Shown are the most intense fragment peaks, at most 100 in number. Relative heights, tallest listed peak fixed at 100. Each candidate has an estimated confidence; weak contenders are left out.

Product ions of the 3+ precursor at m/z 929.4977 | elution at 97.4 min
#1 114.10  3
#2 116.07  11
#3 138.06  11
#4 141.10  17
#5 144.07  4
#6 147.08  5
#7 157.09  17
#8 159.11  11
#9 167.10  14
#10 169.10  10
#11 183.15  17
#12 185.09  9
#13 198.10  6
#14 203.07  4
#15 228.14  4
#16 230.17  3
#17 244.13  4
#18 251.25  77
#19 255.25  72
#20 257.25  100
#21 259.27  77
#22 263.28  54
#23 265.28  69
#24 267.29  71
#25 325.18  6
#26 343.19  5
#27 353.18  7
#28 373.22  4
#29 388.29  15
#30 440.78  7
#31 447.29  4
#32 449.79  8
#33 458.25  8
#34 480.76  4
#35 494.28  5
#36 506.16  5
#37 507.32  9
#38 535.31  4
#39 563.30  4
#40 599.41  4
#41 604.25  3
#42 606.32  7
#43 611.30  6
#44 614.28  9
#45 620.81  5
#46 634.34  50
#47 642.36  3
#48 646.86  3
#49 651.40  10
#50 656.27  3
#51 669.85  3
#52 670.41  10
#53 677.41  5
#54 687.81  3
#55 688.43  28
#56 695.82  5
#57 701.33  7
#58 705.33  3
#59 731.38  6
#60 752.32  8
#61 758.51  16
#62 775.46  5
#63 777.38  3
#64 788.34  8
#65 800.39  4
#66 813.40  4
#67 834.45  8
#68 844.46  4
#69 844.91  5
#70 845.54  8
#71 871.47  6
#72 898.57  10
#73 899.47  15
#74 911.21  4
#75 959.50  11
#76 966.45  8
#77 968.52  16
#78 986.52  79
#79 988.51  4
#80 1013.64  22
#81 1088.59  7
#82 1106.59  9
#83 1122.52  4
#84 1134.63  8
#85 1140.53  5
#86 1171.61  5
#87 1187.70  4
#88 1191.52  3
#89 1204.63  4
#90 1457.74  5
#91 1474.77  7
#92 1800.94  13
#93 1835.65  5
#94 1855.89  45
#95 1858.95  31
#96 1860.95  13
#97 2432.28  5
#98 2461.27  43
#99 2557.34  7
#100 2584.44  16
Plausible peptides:
#1 (tmtpro)-EEAPPASPSSVQDSSPASK(tmtpro)PIP 90%
Chemical formula: C109[13C]14H198N26[15N]4O42
Theoretical neutral mass: 2785.4631 Da
Share of listed intensity explained: 25%
Order not fixed by the main ion series: E1-E2, P5-A6, P8-D13, P16-A17, P20-P22
Interpreted peaks: 353.18 internal-PPAS, 449.79 y6-H2O²⁺, 507.32 y7²⁺, 535.31 a2, 563.30 b2, 614.28 internal-PSSVQD, 634.34 b3, 688.43 internal-PASK(tmtpro), 731.38 b4, 758.51 y4, 845.54 y5, 898.57 y6-H2O, 899.47 b6, 968.52 b7-H2O, 986.52 b7, 1013.64 y7, 1187.70 y9, 1800.94 y15, 2461.27 b19

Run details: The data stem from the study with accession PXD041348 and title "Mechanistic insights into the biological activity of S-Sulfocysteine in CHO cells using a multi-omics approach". The sample is from Cricetulus griseus. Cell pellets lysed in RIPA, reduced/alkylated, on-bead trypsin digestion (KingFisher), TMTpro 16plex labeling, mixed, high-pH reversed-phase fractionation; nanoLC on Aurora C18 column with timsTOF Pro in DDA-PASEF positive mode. Sample conditions: run type: fraction series; strain: CHO-K1 GS; material: cells; extract: tryptic peptides, high pH reversed-phase fraction; fraction: fraction 2. Digestion enzyme: trypsin. Acquisition instrument: timsTOF Pro.